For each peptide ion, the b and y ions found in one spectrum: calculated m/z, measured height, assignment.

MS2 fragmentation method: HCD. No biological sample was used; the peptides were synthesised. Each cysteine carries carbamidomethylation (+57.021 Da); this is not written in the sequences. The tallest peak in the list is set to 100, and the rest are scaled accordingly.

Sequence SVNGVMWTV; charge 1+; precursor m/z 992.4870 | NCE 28
[
358.172 | 87 [b_4]
405.213 | 52 [y_3]
457.241 | 100 [b_5]
536.254 | 45 [y_4]
588.281 | 56 [b_6]
774.360 | 72 [b_7]
]

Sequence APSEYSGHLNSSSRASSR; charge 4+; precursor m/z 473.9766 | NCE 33
[
169.097 | 12 [b_2]
175.119 | 8 [y_1]
256.129 | 1 [b_3]
262.151 | 1 [y_2]
349.183 | 4 [y_3]
375.696 | 3 [y_7++]
401.206 | 24 [y_11+++]
419.212 | 12 [y_8++]
420.213 | 17 [y_12+++]
420.220 | 17 [y_4]
449.224 | 28 [y_13+++]
476.234 | 59 [y_9++]
491.895 | 1 [b_14+++]
503.578 | 55 [y_14+++]
532.776 | 81 [y_10++]
546.592 | 15 [y_15+++]
575.603 | 61 [y_16+++]
601.305 | 26 [y_11++]
607.954 | 7 [y_17+++]
629.816 | 58 [y_12++]
673.332 | 100 [y_13++]
737.339 | 1 [b_14++]
754.864 | 82 [y_14++]
819.385 | 10 [y_15++]
862.901 | 16 [y_16++]
]

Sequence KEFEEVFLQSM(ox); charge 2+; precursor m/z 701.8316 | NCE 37
[
166.053 | 98 [y_1]
253.085 | 100 [y_2]
258.145 | 11 [b_2]
381.144 | 7 [y_3]
405.213 | 13 [b_3]
494.228 | 2 [y_4]
534.256 | 8 [b_4]
619.309 | 1 [b_10++]
641.296 | 1 [y_5]
663.298 | 18 [b_5]
762.367 | 34 [b_6]
909.435 | 27 [b_7]
1022.519 | 9 [b_8]
1150.578 | 2 [b_9]
]

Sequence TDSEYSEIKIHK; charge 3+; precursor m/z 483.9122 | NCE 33
[
147.113 | 73 [y_1]
217.082 | 100 [b_2]
284.172 | 49 [y_2]
319.721 | 8 [y_5++]
397.256 | 15 [y_3]
427.758 | 10 [y_7++]
509.290 | 44 [y_8++]
525.351 | 20 [y_4]
573.811 | 16 [y_9++]
617.327 | 50 [y_10++]
638.435 | 15 [y_5]
674.841 | 30 [y_11++]
767.477 | 13 [y_6]
854.509 | 37 [y_7]
1017.573 | 22 [y_8]
]

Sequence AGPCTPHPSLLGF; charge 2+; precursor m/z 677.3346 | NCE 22
[
129.066 | 1 [b_2]
166.086 | 4 [y_1]
223.108 | 9 [y_2]
226.119 | 2 [b_3]
336.192 | 5 [y_3]
386.149 | 4 [b_4]
449.276 | 1 [y_4]
487.197 | 5 [b_5]
509.742 | 4 [b_10++]
564.779 | 1 [y_10++]
566.284 | 23 [b_11++]
594.795 | 11 [b_12++]
613.305 | 100 [y_11++]
633.361 | 12 [y_6]
641.816 | 17 [y_12++]
721.309 | 7 [b_7]
770.420 | 1 [y_7]
867.472 | 16 [y_8]
905.393 | 1 [b_9]
968.520 | 9 [y_9]
1018.477 | 7 [b_10]
1128.551 | 4 [y_10]
1131.562 | 8 [b_11]
1188.583 | 2 [b_12]
1225.603 | 2 [y_11]
]

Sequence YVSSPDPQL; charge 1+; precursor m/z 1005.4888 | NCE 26
[
260.160 | 2 [y_2]
263.139 | 6 [b_2]
350.171 | 2 [b_3]
357.213 | 100 [y_3]
437.203 | 5 [b_4]
472.240 | 5 [y_4]
534.256 | 1 [b_5]
569.293 | 99 [y_5]
649.283 | 24 [b_6]
656.325 | 25 [y_6]
743.357 | 18 [y_7]
746.336 | 1 [b_7]
842.425 | 2 [y_8]
874.394 | 11 [b_8]
]

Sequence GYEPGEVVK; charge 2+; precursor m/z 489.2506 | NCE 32
[
147.113 | 30 [y_1]
221.092 | 42 [b_2]
246.181 | 8 [y_2]
314.687 | 11 [y_6++]
345.250 | 9 [y_3]
531.314 | 13 [y_5]
628.366 | 100 [y_6]
757.409 | 14 [y_7]
]

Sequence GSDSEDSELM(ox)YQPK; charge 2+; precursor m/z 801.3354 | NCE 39
[
145.061 | 25 [b_2]
147.113 | 37 [y_1]
244.166 | 100 [y_2]
260.088 | 23 [b_3]
347.120 | 10 [b_4]
372.224 | 10 [y_3]
535.287 | 9 [y_4]
682.323 | 9 [y_5]
795.407 | 10 [y_6]
1126.509 | 10 [y_9]
]

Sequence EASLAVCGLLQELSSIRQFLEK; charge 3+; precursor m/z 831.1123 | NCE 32
[
147.113 | 19 [y_1]
201.087 | 20 [b_2]
276.155 | 15 [y_2]
288.119 | 17 [b_3]
389.239 | 15 [y_3]
401.203 | 6 [b_4]
472.240 | 14 [b_5]
536.308 | 6 [y_4]
554.311 | 6 [y_9++]
675.375 | 8 [y_11++]
739.404 | 16 [y_12++]
795.946 | 23 [y_13++]
820.468 | 14 [y_6]
880.999 | 32 [y_15++]
933.552 | 9 [y_7]
961.014 | 100 [y_16++]
1010.548 | 58 [y_17++]
1020.584 | 13 [y_8]
1046.067 | 44 [y_18++]
1102.609 | 10 [y_19++]
1107.616 | 21 [y_9]
1146.125 | 13 [y_20++]
1181.644 | 6 [y_21++]
1220.700 | 14 [y_10]
1477.801 | 15 [y_12]
1590.885 | 8 [y_13]
]

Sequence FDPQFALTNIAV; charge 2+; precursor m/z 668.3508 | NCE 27
[
118.086 | 32 [y_1]
189.123 | 79 [y_2]
263.103 | 40 [b_2]
635.282 | 38 [b_5]
706.320 | 100 [b_6]
819.404 | 82 [b_7]
1034.494 | 70 [b_9]
1147.578 | 53 [b_10]
]

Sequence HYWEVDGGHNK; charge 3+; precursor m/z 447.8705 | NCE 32
[
147.113 | 5 [y_1]
199.611 | 4 [y_3++]
228.122 | 5 [y_4++]
244.108 | 2 [b_3++]
256.632 | 25 [y_5++]
261.156 | 19 [y_2]
301.130 | 68 [b_2]
308.629 | 3 [b_4++]
314.146 | 11 [y_6++]
363.680 | 2 [y_7++]
398.215 | 13 [y_3]
455.236 | 9 [y_4]
487.209 | 39 [b_3]
512.258 | 51 [y_5]
598.249 | 5 [b_10++]
616.251 | 100 [b_4]
627.284 | 76 [y_6]
715.320 | 7 [b_5]
726.353 | 12 [y_7]
830.347 | 2 [b_6]
855.396 | 4 [y_8]
944.390 | 2 [b_8]
1041.475 | 1 [y_9]
]

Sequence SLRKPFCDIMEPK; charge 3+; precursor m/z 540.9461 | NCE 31
[
147.113 | 26 [y_1]
187.108 | 2 [y_3++]
201.123 | 8 [b_2]
244.166 | 100 [y_2]
357.224 | 8 [b_3]
365.224 | 5 [b_6++]
373.208 | 3 [y_3]
445.239 | 12 [b_7++]
485.319 | 7 [b_4]
502.753 | 37 [b_8++]
559.295 | 30 [b_9++]
568.759 | 6 [y_9++]
617.333 | 11 [y_5]
624.815 | 26 [b_10++]
632.807 | 10 [y_10++]
689.336 | 61 [b_11++]
710.857 | 4 [y_11++]
729.441 | 4 [b_6]
732.360 | 12 [y_6]
889.471 | 3 [b_7]
892.390 | 11 [y_7]
1004.498 | 6 [b_8]
]

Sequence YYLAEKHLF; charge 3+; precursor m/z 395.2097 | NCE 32
[
166.086 | 98 [y_1]
279.170 | 22 [y_2]
327.134 | 24 [b_2]
372.706 | 22 [y_6++]
416.229 | 87 [y_3]
429.248 | 25 [y_7++]
440.218 | 6 [b_3]
510.779 | 8 [y_8++]
544.324 | 29 [y_4]
673.367 | 26 [y_5]
744.404 | 100 [y_6]
857.488 | 16 [y_7]
]

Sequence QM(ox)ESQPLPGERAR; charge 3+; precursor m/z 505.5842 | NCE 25
[
175.119 | 1 [y_1]
201.632 | 1 [y_3++]
276.101 | 3 [b_2]
294.664 | 1 [y_5++]
343.191 | 19 [y_6++]
399.733 | 3 [y_7++]
402.257 | 1 [y_3]
405.144 | 1 [b_3]
448.259 | 100 [y_8++]
492.176 | 3 [b_4]
512.288 | 17 [y_9++]
555.804 | 31 [y_10++]
588.321 | 1 [y_5]
620.234 | 2 [b_5]
620.326 | 47 [y_11++]
670.817 | 1 [b_12++]
685.374 | 6 [y_6]
693.843 | 6 [y_12++]
830.371 | 1 [b_7]
895.511 | 1 [y_8]
]